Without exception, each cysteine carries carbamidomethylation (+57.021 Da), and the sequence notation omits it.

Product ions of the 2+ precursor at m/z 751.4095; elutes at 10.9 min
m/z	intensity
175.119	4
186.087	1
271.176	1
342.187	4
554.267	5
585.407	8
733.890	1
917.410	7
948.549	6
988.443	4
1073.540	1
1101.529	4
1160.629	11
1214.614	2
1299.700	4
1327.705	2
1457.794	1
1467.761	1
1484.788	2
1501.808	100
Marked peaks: y1+ +R at 175.119; y5+ at 585.407; y8+ +FTD at 948.549; y10+ +PD at 1160.629; b2+ +GQ at 186.087; b3+ +R at 342.187; b5+ +PD at 554.267; b8+ +FTD at 917.410; b9+ +A at 988.443; b10+ +I at 1101.529; b11+ +I at 1214.614; b12+ +L at 1327.705; y2-NH3+ at 271.176; y11-NH3+ at 1299.700; a10+ at 1073.540; parent+ at 1501.808
Putative peptide: GQRPDFTDAIILR 0.99
Modifications: none | Monoisotopic mass: 1500.8049 Da | Explained intensity: 97% | Cleavages seen: 8 of 12 | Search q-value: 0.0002 | Residues whose order the peaks leave open: G1-Q2, P4-D5, F6-D8

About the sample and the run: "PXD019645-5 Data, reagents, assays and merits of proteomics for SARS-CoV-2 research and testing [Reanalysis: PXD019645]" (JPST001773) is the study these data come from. Digestion of the proteins employed trypsin. Which instrument? Orbitrap Fusion Lumos.